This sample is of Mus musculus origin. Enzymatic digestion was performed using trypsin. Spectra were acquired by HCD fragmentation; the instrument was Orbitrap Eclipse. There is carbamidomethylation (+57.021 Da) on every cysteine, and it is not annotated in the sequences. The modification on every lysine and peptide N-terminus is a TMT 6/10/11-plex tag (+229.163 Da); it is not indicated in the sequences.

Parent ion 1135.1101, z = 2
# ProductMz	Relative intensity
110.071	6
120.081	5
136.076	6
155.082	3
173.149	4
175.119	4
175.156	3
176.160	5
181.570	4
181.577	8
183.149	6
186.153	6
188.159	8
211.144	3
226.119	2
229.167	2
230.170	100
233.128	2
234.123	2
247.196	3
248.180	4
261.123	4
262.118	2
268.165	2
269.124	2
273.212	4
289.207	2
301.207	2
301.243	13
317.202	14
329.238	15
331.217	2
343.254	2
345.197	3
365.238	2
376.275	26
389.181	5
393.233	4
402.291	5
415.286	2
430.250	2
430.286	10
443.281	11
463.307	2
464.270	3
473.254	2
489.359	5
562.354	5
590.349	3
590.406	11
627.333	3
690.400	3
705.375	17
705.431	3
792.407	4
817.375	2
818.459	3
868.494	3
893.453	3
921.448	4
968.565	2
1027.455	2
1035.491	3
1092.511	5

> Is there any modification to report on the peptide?
No, there is none to report.

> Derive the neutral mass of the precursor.
The m/z less the proton mass (1.00728), all multiplied by 2, is 2268.206 Da.

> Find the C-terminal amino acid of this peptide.
Lysine [K].

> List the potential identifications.
VNFDSENGPIVYDTLK, almost certain, 99%

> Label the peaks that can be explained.
120.08 is Imm-F; 136.08 is Imm-Y; 230.17 is cleaved tag; 268.17 is internal-GPI; 269.12 is internal-NGP; 301.24 is a1; 329.24 is b1; 376.28 is y1; 415.29 is a2; 443.28 is b2; 489.36 is y2; 562.35 is a3; 590.35 is b3; 590.41 is y3; 705.38 is b4; 705.43 is y4; 792.41 is b5; 868.49 is y5; 893.45 is a6; 921.45 is b6; 1035.49 is b7; 1092.51 is b8

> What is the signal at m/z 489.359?
The signal at m/z 489.359 is annotated y2: the last 2 residues (LK), charge 1+.